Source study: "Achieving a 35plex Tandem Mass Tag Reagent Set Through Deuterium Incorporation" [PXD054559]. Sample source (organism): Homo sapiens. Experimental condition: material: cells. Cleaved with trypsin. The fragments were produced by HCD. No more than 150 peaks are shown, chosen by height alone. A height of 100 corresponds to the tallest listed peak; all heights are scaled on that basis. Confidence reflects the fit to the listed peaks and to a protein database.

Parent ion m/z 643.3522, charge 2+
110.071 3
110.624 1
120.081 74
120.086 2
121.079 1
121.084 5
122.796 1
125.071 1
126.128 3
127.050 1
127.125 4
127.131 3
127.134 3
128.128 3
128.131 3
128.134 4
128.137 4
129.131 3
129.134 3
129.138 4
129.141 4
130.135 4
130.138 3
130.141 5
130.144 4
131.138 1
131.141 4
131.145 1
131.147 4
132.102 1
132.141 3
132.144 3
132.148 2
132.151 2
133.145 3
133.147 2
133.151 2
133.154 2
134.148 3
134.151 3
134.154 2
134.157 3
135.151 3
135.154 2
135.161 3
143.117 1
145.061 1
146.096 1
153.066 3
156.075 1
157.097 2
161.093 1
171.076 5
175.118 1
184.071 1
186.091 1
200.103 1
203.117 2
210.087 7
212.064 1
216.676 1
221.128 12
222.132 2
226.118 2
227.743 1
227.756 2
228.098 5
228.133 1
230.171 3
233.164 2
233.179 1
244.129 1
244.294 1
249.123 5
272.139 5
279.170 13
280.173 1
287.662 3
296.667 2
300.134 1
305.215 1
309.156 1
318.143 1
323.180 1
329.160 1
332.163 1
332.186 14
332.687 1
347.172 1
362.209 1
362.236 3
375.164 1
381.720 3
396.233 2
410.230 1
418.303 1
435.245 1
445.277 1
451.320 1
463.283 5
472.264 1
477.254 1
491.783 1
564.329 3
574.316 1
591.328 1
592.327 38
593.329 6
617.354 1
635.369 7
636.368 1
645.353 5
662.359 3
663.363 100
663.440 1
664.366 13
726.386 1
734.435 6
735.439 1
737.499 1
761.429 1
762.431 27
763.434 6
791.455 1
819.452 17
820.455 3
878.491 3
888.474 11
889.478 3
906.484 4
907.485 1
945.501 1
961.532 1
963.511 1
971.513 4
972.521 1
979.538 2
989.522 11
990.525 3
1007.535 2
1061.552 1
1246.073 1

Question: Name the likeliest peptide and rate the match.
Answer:
#1 (tmtpro)-GTEAVGSTFL, 0.99

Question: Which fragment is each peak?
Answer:
* 663.363 = b4
* 120.081 = imm F
* 592.327 = b3
* 762.431 = b5
* 819.452 = b6
* 279.170 = y2
* 664.366 = b4 isotope
* 221.128 = int. TF-CO
* 989.522 = b8-H2O
* 888.474 = b7-H2O
* 635.369 = a4
* 734.435 = a5
* 763.434 = b5 isotope
* 593.329 = b3 isotope
* 249.123 = int. TF
* 130.141 = reporter
* 645.353 = b4-H2O
* 463.283 = b2
* 121.084 = imm F isotope
* 130.135 = reporter
* 906.484 = b7
* 128.134 = reporter
* 131.147 = reporter
* 131.141 = reporter
* 130.144 = reporter
* 127.125 = reporter
* 129.138 = reporter
* 129.141 = reporter
* 128.137 = reporter
* 132.144 = reporter
* 128.131 = reporter
* 127.131 = reporter
* 130.138 = reporter
* 135.151 = reporter
* 564.329 = a3
* 132.141 = reporter
* 128.128 = reporter
* 133.145 = reporter
* 878.491 = a7
* 129.134 = reporter
* 820.455 = b6 isotope
* 135.161 = reporter
* 129.131 = reporter
* 127.134 = reporter
* 990.525 = b8-H2O isotope
* 134.148 = reporter
* 134.151 = reporter
* 134.157 = reporter
* 889.478 = b7-H2O isotope
* 362.236 = b1
* 126.128 = reporter
* 135.154 = reporter
* 134.154 = reporter
* 157.097 = int. VG
* 133.154 = reporter
* 226.118 = int. VGS-H2O
* 133.151 = reporter
* 133.147 = reporter
* 132.151 = reporter
* 132.148 = reporter
* 979.538 = a8
* 1007.535 = b8
* 222.132 = int. TF-CO isotope
* 131.138 = reporter
* 280.173 = y2 isotope
* 907.485 = b7 isotope
* 735.439 = a5 isotope
* 145.061 = int. GS
* 131.145 = reporter
* 445.277 = b2-H2O
* 362.209 = y3-H2O
* 244.129 = int. VGS
* 574.316 = b3-H2O
* 305.215 = intact tag
* 636.368 = a4 isotope
* 228.133 = int. AVG
* 791.455 = a6
* 127.050 = int. GS-H2O

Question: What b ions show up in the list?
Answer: b1, b2, b3, b4, b5, b6, b7 and b8.

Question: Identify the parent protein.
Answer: Alpha-1-antiproteinase (SERPINA1, P34955, Bos taurus), residues 366 to 375.

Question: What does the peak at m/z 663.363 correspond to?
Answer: m/z 663.363: b4, the first 4 residues (GTEA), charge 1+.